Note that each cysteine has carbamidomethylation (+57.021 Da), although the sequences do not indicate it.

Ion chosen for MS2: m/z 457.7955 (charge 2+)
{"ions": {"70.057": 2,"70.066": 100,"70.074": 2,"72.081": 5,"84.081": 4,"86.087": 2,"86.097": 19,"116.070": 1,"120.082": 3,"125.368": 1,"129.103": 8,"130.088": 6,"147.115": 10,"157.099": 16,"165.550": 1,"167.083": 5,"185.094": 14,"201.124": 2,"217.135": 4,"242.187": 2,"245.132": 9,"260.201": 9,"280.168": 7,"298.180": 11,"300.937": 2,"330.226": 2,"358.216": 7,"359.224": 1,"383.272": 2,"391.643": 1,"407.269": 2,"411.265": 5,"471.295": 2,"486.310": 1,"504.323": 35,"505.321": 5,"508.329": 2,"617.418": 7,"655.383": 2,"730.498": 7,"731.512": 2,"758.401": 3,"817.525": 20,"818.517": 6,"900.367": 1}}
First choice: PSLLPFLK, probability 70%; alternatively PSLIPFIK, probability 25%
Leucine and isoleucine cannot be told apart here.
Fragment ions for the leading candidate: [(70.066, "imm. P"), (84.081, "imm. K-NH3"), (86.097, "imm. L/I"), (120.082, "imm. F"), (129.103, "y1-H2O"), (130.088, "y1-NH3"), (147.115, "y1"), (157.099, "a2"), (167.083, "b2-H2O"), (185.094, "b2"), (201.124, "internal SL"), (217.135, "internal PF-CO"), (242.187, "y2-H2O"), (245.132, "internal PF"), (260.201, "y2"), (280.168, "b3-H2O"), (298.180, "b3"), (358.216, "internal LPF"), (383.272, "a4"), (407.269, "y3"), (411.265, "b4"), (486.310, "y4-H2O"), (504.323, "y4"), (617.418, "y5"), (655.383, "b6"), (730.498, "y6"), (817.525, "y7")]

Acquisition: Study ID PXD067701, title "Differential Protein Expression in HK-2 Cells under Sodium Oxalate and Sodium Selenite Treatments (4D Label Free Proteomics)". The biological source of the sample is Homo sapiens. Sample details: strain: HK-2; material: cells. Digestion: trypsin. Instrument and fragmentation method: Q Exactive, HCD.